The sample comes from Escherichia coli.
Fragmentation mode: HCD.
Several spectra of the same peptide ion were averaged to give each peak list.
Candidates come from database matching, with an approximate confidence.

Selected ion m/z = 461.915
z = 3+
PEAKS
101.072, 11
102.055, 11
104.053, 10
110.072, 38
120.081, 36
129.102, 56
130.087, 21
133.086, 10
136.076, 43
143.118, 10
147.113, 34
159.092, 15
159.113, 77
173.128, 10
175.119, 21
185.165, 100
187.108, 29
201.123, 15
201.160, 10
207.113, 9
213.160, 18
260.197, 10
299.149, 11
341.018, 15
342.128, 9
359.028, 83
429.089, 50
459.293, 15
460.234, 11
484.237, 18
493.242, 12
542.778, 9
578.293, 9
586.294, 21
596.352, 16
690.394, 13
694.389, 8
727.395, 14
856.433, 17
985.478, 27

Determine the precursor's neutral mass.
1382.723 Da, where the mass equals 3 times (m/z − 1.00728).

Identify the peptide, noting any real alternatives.
1) VISVQ[Deamidated]EMHAQIK | 99%

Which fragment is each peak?
101.072 is imm(Q), 102.055 is imm(E), 104.053 is imm(M), 110.072 is imm(H), 129.102 is y1-H2O, 130.087 is y1-NH3, 147.113 is y1, 185.165 is a2, 213.160 is b2, 260.197 is y2, 459.293 is y4, 484.237 is y8-H2O^2+, 493.242 is y8^2+, 542.778 is y9^2+, 586.294 is y10^2+, 596.352 is y5, 727.395 is y6, 856.433 is y7, 985.478 is y8

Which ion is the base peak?
Peak m/z 185.165 -> a2: the first 2 residues (VI), charge 1+, minus CO.